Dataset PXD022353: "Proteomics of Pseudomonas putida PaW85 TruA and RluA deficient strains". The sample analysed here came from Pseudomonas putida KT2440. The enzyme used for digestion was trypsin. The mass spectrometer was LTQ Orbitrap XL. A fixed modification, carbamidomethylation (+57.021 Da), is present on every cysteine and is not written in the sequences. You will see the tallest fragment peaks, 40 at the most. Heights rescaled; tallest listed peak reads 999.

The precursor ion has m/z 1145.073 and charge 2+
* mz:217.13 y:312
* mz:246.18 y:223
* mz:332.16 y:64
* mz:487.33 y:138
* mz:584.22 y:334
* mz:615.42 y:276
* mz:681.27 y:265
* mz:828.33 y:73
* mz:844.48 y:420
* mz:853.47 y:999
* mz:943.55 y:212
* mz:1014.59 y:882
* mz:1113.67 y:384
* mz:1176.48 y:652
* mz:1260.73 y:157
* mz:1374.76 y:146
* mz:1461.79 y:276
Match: [Gln->pyro-Glu]-QLEDDPFSNFVAVNDKGAIVK
Estimated probability: 99%
Formula: C103H157N25O34; Monoisotopic mass: 2288.1325 Da; Explained intensity: 95%; Bond coverage: 12 of 20; Protein match: 30S ribosomal protein S1 (rpsA, Q88M03); Precursor neutral mass: 2288.131 Da; Order not fixed by the main ion series: Q1-D5, N14-D15, G17-I19, V20-K21
Assigned peaks:
mz,ion
246.18,y2
332.16,internal PFS
487.33,y5
584.22,b5
615.42,y6
681.27,b6
828.33,b7
844.48,y8
853.47,y16^2
943.55,y9
1014.59,y10
1113.67,y11
1176.48,b10
1260.73,y12
1374.76,y13
1461.79,y14